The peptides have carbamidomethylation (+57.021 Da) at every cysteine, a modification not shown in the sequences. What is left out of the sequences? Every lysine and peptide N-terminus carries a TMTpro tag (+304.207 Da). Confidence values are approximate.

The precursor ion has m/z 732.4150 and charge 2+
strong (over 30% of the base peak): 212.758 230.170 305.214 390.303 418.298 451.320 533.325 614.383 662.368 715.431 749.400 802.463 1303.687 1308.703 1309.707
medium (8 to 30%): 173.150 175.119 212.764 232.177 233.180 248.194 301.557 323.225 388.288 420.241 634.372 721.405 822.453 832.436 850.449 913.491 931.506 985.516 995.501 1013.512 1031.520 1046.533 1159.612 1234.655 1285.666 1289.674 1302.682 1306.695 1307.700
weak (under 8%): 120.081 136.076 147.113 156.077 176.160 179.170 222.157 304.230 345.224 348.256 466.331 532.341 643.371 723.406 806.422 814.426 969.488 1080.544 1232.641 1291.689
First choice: LDESTYK, confident
Modified residues: only the fixed ones
Elemental formula: C53[13C]14H108N10[15N]4O21
Calculated mass: 1462.8165 Da
Mass error: -0.7 ppm
Share of listed intensity explained: 56%
Bond coverage: 6 of 6
Protein: FAST kinase domain-containing protein 2, mitochondrial (Fastkd2, Q5M7V7)
Protein positions: 525-531
Protein's organism: Rattus norvegicus
Residues whose order the peaks leave open: none
Fragment ions: 533.325 is b2 | 451.320 is y1 | 418.298 is b1 | 305.214 is cleaved tag | 662.368 is b3 | 614.383 is y2 | 390.303 is a1 | 749.400 is b4 | 715.431 is y3 | 802.463 is y4 | 931.506 is y5 | 832.436 is b5-H2O | 850.449 is b5 | 1013.512 is b6 | 1046.533 is y6 | 995.501 is b6-H2O | 634.372 is a3 | 985.516 is a6 | 913.491 is y5-H2O | 822.453 is a5 | 721.405 is a4 | 136.076 is imm Y | 723.406 is precursor-H2O 2+

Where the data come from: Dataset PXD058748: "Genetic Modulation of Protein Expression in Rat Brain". The sample analysed here came from Rattus norvegicus. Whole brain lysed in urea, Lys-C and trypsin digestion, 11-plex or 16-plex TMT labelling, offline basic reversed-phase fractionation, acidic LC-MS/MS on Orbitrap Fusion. Enzyme used for proteolysis: trypsin. Recorded with HCD fragmentation (instrument: Orbitrap Fusion).